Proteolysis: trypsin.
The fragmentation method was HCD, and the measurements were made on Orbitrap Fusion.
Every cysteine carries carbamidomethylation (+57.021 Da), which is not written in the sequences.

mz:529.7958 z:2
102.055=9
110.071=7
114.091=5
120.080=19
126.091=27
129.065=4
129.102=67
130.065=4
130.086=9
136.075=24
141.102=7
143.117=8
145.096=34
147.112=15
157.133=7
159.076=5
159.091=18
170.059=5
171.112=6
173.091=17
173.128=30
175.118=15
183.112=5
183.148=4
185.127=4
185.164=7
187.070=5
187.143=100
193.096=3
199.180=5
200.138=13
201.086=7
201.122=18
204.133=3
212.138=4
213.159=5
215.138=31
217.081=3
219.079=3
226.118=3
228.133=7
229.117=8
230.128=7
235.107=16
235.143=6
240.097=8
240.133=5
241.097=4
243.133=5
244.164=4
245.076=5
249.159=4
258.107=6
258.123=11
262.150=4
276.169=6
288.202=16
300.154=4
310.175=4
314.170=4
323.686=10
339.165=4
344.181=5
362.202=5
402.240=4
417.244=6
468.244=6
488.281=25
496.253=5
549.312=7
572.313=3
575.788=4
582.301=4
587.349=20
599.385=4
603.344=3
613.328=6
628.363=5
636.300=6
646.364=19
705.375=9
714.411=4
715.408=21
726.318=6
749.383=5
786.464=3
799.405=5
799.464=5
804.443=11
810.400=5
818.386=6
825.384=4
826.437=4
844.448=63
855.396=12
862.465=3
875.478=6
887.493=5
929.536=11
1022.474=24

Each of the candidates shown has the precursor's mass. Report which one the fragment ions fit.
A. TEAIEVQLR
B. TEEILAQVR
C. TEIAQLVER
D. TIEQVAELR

Option D. b and y ions that find a matching peak: 2 for A, 2 for B, 3 for C and 9 for D.

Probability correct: 99%
Peak annotations:
y1: 175.118
y2: 288.202
y3: 417.244
y4: 488.281
y5: 587.349
y6: 715.408
y7: 844.448
b2: 215.138
b3: 344.181
y7-H2O: 826.437
a2: 187.143
VAE internal: 300.154
AEL internal: 314.170
immonium E: 102.055